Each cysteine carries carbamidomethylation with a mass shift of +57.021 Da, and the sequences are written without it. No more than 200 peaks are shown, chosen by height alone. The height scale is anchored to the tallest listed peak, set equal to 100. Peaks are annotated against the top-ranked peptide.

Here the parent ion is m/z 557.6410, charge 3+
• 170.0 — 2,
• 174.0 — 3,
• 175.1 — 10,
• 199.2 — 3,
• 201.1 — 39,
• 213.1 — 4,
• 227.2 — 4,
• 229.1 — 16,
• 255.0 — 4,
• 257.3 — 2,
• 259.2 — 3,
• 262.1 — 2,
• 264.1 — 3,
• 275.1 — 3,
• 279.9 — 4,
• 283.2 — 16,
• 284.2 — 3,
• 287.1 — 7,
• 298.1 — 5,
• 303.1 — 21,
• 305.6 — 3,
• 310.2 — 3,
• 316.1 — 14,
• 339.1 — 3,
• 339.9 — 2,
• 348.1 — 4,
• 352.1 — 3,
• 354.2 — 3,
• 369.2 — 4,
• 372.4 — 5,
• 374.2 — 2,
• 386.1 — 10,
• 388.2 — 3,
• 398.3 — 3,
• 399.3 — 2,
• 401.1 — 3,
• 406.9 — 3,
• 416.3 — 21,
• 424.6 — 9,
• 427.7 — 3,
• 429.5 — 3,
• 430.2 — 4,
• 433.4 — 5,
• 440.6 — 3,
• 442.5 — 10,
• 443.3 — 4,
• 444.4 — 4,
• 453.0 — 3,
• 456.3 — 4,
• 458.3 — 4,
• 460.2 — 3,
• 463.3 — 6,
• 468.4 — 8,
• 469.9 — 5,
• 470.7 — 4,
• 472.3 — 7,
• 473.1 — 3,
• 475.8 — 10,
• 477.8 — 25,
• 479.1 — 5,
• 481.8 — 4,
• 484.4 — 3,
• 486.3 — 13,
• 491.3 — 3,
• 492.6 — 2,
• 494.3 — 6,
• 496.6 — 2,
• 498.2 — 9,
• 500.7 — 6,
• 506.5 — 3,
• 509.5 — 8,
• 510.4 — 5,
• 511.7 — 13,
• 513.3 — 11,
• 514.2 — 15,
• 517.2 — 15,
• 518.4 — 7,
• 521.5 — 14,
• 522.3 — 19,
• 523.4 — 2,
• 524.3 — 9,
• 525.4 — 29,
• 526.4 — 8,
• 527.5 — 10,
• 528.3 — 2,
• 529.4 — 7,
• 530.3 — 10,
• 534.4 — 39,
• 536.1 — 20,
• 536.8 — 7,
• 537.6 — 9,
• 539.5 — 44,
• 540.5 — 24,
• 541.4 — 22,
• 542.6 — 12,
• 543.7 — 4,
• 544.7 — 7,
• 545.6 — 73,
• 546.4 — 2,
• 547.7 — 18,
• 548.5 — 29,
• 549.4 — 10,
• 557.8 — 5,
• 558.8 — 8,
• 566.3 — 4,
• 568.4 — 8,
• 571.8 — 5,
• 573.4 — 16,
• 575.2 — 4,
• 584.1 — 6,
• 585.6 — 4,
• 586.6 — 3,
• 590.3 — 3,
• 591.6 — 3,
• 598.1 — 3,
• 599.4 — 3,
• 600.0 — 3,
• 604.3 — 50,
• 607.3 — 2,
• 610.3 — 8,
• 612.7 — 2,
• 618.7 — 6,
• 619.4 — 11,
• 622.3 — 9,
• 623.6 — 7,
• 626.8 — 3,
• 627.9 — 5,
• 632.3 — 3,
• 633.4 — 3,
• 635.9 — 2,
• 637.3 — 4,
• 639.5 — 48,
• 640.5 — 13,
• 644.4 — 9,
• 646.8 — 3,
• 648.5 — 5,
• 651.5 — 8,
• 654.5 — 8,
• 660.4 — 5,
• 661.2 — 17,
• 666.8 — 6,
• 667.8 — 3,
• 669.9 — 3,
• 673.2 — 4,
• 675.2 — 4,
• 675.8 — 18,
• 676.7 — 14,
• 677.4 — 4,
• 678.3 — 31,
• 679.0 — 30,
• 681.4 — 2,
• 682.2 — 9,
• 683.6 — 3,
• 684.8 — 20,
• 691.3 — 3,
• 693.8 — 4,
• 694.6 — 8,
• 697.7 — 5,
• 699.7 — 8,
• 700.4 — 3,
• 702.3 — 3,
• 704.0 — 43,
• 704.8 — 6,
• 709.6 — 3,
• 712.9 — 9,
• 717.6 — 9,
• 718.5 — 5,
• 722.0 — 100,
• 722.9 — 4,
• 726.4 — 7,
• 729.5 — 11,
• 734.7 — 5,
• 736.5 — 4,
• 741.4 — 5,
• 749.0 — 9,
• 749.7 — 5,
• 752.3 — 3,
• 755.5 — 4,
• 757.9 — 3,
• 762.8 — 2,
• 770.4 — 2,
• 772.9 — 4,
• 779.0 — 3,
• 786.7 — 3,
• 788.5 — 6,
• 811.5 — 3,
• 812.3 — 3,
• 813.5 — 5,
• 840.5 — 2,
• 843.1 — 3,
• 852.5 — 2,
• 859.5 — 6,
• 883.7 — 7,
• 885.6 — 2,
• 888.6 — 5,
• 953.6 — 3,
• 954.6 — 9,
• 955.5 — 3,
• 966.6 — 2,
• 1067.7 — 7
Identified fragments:
y1 +R: 175.1
y2 +Q: 303.1
y3 +L: 416.3
y4 +T: 517.2
y5 +S: 604.3
y6 +L: 717.6
y7 +A: 788.5
y8 +A: 859.5
y10(2+) +SA: 509.5
y11(2+) +Q: 573.4
y13(2+) +PL: 678.3
y14(2+) +S: 722.0
b2 +DL: 229.1
b3 +S: 316.1
b7: 741.4
b9(2+) +AA: 442.5
b10 +A: 954.6
b10(2+): 477.8
b11(2+) +L: 534.4
b14(2+) +STL: 684.8
b15(2+) +Q: 749.0
b11-H2O(2+): 525.4
b13-H2O(2+): 619.4
a2: 201.1
y6 iso1: 718.5
b10 iso1: 955.5
Rank 1: DLSPLQSAAALSTLQR
Assignment confidence: 99%
Chemical formula: C71H123N21O25
Error: +0.8 ppm
Cleavages seen: 13 of 15
Species: Trypanosoma brucei

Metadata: Sample species: Trypanosoma brucei brucei TREU927. Sample details: strain: TREU927; material: affinity-purified mitoribosomal small subunit assembly intermediate. The protease here was trypsin. The mass spectrometer was LTQ Orbitrap Elite. Fragment m/z values are accurate only to about 0.5.